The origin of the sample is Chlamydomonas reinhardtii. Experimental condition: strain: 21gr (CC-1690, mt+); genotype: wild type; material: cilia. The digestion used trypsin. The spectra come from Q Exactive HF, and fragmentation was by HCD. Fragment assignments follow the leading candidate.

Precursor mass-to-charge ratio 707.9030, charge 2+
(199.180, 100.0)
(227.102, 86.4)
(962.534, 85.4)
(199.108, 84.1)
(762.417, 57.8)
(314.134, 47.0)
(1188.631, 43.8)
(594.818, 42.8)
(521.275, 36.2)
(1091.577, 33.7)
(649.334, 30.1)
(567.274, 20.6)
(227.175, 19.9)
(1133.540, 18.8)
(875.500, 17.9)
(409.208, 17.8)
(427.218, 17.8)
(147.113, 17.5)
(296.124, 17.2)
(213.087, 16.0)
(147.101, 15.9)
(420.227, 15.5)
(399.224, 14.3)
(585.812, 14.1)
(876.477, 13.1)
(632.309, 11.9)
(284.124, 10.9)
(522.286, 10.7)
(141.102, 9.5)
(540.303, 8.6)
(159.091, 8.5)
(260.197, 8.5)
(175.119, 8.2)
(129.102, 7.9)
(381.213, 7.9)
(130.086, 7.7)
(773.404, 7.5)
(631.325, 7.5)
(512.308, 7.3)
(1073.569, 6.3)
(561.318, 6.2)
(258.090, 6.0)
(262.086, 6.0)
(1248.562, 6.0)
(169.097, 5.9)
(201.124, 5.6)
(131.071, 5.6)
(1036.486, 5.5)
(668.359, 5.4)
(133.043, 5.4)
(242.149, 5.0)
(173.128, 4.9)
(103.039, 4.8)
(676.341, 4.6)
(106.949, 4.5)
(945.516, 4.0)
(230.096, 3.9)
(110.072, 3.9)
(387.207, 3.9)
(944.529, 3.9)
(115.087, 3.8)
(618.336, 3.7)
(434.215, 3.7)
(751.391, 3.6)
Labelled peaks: 147.113 (y1) | 260.197 (y2) | 420.227 (y3) | 521.275 (y4) | 649.334 (y5) | 762.417 (y6) | 875.500 (y7) | 962.534 (y8) | 1091.577 (y9) | 1188.631 (y10) | 594.818 (y10++) | 227.175 (b2) | 540.303 (b5) | 129.102 (y1-H2O) | 130.086 (y1-NH3) | 631.325 (y5-H2O) | 632.309 (y5-NH3) | 944.529 (y8-H2O) | 1073.569 (y9-H2O) | 585.812 (y10-H2O++) | 199.180 (a2) | 512.308 (a5) | 173.128 (int SI-CO) | 199.108 (int PE-CO) | 201.124 (int SI) | 227.102 (int PE) | 242.149 (int LQ) | 262.086 (int TC[+57.0215]) | 296.124 (int PES-H2O) | 314.134 (int PES) | 427.218 (int IPES) | 668.359 (int PESILQ) | 133.043 (Imm-C(cam))
Leading candidate: IIPESILQTC[+57.0215]IK
Confidence: confident, 99%
Calculated monoisotopic mass: 1413.7901 Da | Intensity explained: 77% | Peptide ends: one end was not made by the enzyme | Residues the ladder does not order: none